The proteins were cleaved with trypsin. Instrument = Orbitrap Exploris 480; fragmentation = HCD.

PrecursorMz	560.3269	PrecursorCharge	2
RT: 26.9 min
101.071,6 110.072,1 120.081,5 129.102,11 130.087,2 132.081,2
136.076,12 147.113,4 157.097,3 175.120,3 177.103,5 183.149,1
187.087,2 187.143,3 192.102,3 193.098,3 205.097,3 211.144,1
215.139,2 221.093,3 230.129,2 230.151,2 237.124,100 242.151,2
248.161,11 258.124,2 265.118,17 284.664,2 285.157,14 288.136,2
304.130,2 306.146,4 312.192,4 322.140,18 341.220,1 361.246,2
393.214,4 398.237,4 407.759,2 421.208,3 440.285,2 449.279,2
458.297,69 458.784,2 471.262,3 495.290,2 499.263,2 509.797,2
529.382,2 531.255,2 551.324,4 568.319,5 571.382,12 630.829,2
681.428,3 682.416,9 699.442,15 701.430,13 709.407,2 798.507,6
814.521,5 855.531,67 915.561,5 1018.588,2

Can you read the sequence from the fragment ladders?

The 2+ precursor ion, m/z 560.3269, has neutral mass 1118.639 Da.

y series, C-terminal residue first, counted from water plus a proton (19.018):
y1 147.113: +128.095 = K
y2 248.161: +101.048 = T
y3 361.246: +113.085 = L/I
y4 458.297: +97.051 = P
y5 571.382: +113.085 = L/I
y6 699.442: +128.060 = Q
y7 798.507: +99.065 = V
y8 855.531: +57.024 = G
y9 1018.588: +163.057 = Y
Final y -> MH+: 101.06 = T

b ladder from the N-terminus, baseline proton = 1.007:
b2 265.118: +264.111 = maybe T + Y; order not shown
b3 322.140: +57.022 = G
b4 421.208: +99.068 = V

Record: peptide TYGVQIPITK, matched; mass 1118.634 Da, calculated. Note that the steps do not separate L from I.

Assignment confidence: near certain
Annotated peaks: 101.071 -> imm. Q, 129.102 -> y1-18, 130.087 -> y1-17, 136.076 -> imm. Y, 147.113 -> y1, 157.097 -> int(GV), 183.149 -> int(IP-28), 187.143 -> int(IT-28), 193.098 -> int(YG-28), 211.144 -> int(IP), 215.139 -> int(IT), 221.093 -> int(YG), 230.151 -> y2-18, 237.124 -> a2, 242.151 -> int(QI), 248.161 -> y2, 265.118 -> b2, 285.157 -> int(GVQ), 304.130 -> b3-18, 312.192 -> int(PIT), 322.140 -> b3, 341.220 -> y6-18(2+), 361.246 -> y3, 393.214 -> a4, 398.237 -> int(GVQI), 421.208 -> b4, 440.285 -> y4-18, 458.297 -> y4, 509.797 -> y9(2+), 531.255 -> b5-18, 551.324 -> precursor-18(2+), 571.382 -> y5, 681.428 -> y6-18, 682.416 -> y6-17, 699.442 -> y6, 798.507 -> y7, 855.531 -> y8, 1018.588 -> y9